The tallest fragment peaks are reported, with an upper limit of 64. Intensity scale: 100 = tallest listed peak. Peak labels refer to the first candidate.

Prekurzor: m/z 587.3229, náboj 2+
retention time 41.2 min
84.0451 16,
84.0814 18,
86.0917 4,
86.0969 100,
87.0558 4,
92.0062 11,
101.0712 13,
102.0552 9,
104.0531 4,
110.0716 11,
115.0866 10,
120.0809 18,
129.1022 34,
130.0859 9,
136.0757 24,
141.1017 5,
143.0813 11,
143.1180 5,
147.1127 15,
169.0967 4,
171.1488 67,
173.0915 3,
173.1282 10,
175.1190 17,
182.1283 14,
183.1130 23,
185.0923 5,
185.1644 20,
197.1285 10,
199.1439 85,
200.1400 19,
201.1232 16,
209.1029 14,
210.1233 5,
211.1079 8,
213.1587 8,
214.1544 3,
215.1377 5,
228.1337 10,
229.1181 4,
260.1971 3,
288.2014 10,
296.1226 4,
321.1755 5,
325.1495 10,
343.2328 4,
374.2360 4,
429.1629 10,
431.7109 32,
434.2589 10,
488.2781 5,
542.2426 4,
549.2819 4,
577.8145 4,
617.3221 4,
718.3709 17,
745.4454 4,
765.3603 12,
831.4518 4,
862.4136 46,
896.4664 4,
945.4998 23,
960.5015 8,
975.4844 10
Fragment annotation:
ion	m/z
imm E-H2O	84.0451
imm K-NH3	84.0814
imm L/I	86.0969
imm E	102.0552
y1-H2O	129.1022
y1-NH3	130.0859
y1	147.1127
a2	171.1488
internal LS-CO	173.1282
internal LS-H2O	183.1130
internal PS	185.0923
internal VL-CO	185.1644
b2	199.1439
internal LS	201.1232
internal VL	213.1587
internal DL	229.1181
y3	321.1755
internal PSED	429.1629
y8++	431.7109
y4	434.2589
internal PSEDL	542.2426
y5	549.2819
y7	765.3603
y8	862.4136
Proposed peptides:
- VVLPSEDLSSK (0.99)
Modified residues: none
Elemental formula: C51H88N12O19
Calculated monoisotopic mass: 1172.6289 Da
Mass error: +2.0 ppm
Matched intensity: 62%
Cleavages seen: 7 of 10
Source protein: Ribosomal protein (PANT1444_LOCUS17041, A0A7S0F5E8)
Species: Phaeocystis antarctica
Measured neutral mass: 1172.631 Da
Specificity: one end was not made by the enzyme

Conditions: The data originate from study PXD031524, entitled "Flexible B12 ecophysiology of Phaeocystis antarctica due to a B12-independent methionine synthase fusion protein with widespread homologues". The sample was taken from Phaeocystis antarctica. The study examines how the Antarctic haptophyte Phaeocystis antarctica responds to a matrix of iron and vitamin B12 conditions, testing whether it requires B12. Cultures were analysed by label-free shotgun proteomics with proteogenomics, which detected a B12-independent methionine synthase fusion protein (MetE-fusion). Digestion enzyme: trypsin. Recorded on Q Exactive.